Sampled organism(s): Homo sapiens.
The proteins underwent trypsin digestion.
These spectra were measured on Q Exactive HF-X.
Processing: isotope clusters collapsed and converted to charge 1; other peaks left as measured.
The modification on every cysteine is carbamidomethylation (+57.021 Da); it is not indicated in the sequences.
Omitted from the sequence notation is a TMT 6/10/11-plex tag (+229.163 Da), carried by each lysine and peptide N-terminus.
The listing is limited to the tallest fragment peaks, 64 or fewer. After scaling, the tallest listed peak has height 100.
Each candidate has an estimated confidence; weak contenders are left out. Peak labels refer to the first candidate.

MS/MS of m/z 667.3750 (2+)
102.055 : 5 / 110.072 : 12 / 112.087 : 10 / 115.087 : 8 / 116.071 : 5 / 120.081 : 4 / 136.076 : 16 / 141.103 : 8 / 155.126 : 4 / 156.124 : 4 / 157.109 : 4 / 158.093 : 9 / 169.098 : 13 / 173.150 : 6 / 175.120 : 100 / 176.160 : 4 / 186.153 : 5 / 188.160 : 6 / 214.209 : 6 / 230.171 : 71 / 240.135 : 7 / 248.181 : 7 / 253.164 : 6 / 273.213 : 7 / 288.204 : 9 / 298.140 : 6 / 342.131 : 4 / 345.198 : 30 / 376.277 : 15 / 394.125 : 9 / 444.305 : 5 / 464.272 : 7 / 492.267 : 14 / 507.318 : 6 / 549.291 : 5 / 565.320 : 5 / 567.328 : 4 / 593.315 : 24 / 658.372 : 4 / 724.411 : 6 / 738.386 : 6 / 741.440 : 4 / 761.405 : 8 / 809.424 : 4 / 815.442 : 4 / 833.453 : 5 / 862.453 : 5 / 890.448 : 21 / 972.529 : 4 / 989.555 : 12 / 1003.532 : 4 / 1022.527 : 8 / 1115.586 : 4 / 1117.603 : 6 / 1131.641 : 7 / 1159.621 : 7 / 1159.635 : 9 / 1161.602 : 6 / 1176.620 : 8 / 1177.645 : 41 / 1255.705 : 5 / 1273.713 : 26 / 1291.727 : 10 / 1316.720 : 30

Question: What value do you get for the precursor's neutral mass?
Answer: 1332.735 Da, which is the difference m/z − 1.00728 multiplied by 2.

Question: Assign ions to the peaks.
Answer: y1 +R (175.12); y3 +LR (444.31); y6 +PAE (741.44); y8 +FT (989.56); b1 +D (345.20); b2 +F (492.27); b3 +T (593.32); b5 +PA (761.41); b6 +E (890.45); b7 +L (1003.53); b8 +R (1159.64); y1-H2O (157.11); y1-NH3 (158.09); y6-NH3 (724.41); y8-NH3 (972.53); a2 (464.27); a3 (565.32); a6 (862.45); a8 (1131.64); prec-H2O^2+ (658.37); internal PAE (298.14); internal PAELR (567.33); imm(E) (102.06); imm(R-NH3) (112.09); imm(F) (120.08); intact tag (230.17)

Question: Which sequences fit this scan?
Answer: DFTPAELRR
Chance of being right: 99%

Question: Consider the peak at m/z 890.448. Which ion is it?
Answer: mz=890.448; ion=b6; description=the first 6 residues (DFTPAE), charge 1+

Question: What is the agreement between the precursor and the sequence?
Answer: Theory gives m/z 667.3749; the error is then +0.1 ppm.

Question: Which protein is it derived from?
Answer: Membrane-associated progesterone receptor component 1 (PGRMC1, O00264), residues 72 to 80.

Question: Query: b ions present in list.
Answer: b1, b2, b3, b5, b6, b7 and b8.